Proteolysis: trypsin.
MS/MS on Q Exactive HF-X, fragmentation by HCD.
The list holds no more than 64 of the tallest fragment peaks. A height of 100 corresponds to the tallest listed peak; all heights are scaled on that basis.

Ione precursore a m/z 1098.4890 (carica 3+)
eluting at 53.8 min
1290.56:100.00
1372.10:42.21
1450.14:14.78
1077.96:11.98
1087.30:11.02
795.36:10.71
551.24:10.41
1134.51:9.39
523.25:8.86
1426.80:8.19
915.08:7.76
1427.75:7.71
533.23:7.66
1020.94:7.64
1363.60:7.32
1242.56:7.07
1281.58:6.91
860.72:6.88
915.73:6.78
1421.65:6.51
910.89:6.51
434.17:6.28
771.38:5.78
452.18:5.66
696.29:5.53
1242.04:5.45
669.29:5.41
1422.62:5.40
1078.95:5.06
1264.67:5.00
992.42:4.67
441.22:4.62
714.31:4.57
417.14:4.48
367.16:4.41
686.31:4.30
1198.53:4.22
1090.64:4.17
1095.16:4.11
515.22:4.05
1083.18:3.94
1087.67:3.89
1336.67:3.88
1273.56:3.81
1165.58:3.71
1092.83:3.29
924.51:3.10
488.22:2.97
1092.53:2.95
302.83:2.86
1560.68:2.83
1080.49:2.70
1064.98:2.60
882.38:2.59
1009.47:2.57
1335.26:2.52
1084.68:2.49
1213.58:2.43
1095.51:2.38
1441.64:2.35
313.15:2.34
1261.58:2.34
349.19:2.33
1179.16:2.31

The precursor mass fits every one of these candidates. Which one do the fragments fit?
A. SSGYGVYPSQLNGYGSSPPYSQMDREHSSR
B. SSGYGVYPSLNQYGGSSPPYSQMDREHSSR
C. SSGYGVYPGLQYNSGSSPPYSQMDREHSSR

SSGYGVYPSQLNGYGSSPPYSQMDREHSSR, labeled A. In terms of matched b and y ions, the counts are 18 for A, 15 for B and 13 for C.

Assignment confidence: 99%
Labelled peaks:
| m/z | ion |
|---|---|
| 313.15 | int PSQ |
| 349.19 | y3 |
| 434.17 | b5-H2O |
| 452.18 | b5 |
| 523.25 | a6 |
| 533.23 | b6-H2O |
| 551.24 | b6 |
| 686.31 | a7 |
| 696.29 | b7-H2O |
| 714.31 | b7 |
| 771.38 | y6 |
| 795.36 | y13++ |
| 882.38 | y15++ |
| 910.89 | y16++ |
| 992.42 | y17++ |
| 1020.94 | y18++ |
| 1077.96 | y19++ |
| 1092.83 | prec-NH3+++ |
| 1134.51 | y20++ |
| 1198.53 | y21++ |
| 1242.04 | y22++ |
| 1281.58 | y23-H2O++ |
| 1290.56 | y23++ |
| 1363.60 | y24-NH3++ |
| 1372.10 | y24++ |
| 1421.65 | y25++ |
| 1441.64 | y26-NH3++ |
| 1450.14 | y26++ |